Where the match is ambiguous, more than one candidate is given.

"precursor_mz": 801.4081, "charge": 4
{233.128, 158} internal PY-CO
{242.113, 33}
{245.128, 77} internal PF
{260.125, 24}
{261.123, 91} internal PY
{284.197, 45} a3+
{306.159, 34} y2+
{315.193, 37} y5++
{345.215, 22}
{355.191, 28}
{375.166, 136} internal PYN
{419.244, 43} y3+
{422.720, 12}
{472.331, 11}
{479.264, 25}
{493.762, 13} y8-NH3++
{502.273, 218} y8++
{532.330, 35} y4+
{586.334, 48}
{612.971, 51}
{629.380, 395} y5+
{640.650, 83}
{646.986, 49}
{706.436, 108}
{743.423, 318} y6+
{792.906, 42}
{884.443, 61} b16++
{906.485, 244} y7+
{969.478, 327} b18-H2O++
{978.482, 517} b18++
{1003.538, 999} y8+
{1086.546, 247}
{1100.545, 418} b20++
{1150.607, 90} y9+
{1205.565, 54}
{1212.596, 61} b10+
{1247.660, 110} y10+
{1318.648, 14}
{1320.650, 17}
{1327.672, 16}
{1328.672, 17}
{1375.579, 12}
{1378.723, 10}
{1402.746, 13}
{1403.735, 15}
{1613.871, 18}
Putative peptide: TPLTNRVWEDRPSSAGSTPFPYNPLIMR (90%)
Modifications: none
Molecular formula: C143H220N40O42S
Calculated mass: 3201.6030 Da
Precursor mass error: +0.1 ppm
Intensity explained: 82%
Protein: Nuclear receptor corepressor 2 (Ncor2, Q9WU42)
Residues: 2398-2425
Species: Mus musculus
Residues whose order the peaks leave open: T1-D10, R11-G16, S17-T18, M27-R28

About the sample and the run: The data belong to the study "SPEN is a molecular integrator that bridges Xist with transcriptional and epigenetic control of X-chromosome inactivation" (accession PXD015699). Biological source: Mus musculus. Conditions of this sample: material: nuclear extract; extract: GFP-trap immunoprecipitate. Digestion of the proteins employed trypsin. Precursors were fragmented using HCD; instrument: Q Exactive HF-X.